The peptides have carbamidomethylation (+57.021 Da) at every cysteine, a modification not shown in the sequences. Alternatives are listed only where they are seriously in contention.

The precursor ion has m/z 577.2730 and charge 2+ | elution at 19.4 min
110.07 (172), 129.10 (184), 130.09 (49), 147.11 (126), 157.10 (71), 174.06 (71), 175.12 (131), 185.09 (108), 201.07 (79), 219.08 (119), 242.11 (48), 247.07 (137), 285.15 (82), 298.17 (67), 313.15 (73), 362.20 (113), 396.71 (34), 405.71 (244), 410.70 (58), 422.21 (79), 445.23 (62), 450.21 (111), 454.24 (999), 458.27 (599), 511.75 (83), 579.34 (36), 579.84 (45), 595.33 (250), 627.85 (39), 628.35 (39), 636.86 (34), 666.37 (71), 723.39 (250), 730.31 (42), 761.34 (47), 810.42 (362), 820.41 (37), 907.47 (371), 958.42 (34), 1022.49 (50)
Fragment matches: 110.07 imm(H); 157.10 int. PS-CO; 175.12 y(1); 185.09 int. PS; 219.08 a(2); 242.11 int. PSG; 247.07 b(2); 298.17 y(5) 2+; 313.15 int. PSGA; 362.20 y(7) 2+; 396.71 y(8)-H2O 2+; 405.71 y(8) 2+; 445.23 y(9)-H2O 2+; 450.21 int. PSGAH; 454.24 y(9) 2+; 458.27 y(4); 511.75 y(10) 2+; 595.33 y(5); 666.37 y(6); 723.39 y(7); 810.42 y(8); 907.47 y(9); 1022.49 y(10)
Best candidate: MDPSGAHPSVR
Match confidence: 0.99
Modifications: none
Formula: C47H76N16O16S
Calculated mass: 1152.5346 Da
Mass error: -2.7 ppm
Intensity explained: 81%
Backbone bonds with an ion: 8 of 10
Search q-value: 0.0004
Protein: KH domain-containing, RNA-binding, signal transduction-associated protein 1 (KHDRBS1, Q07666)
Position in protein: 21-31
Taxon: Homo sapiens
Neutral mass: 1152.531 Da
Order taken from the database: P8-V10

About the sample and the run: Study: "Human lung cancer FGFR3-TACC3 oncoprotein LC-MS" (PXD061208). Species sampled: Homo sapiens. Protease: trypsin. Measured on Orbitrap Exploris 480 (HCD).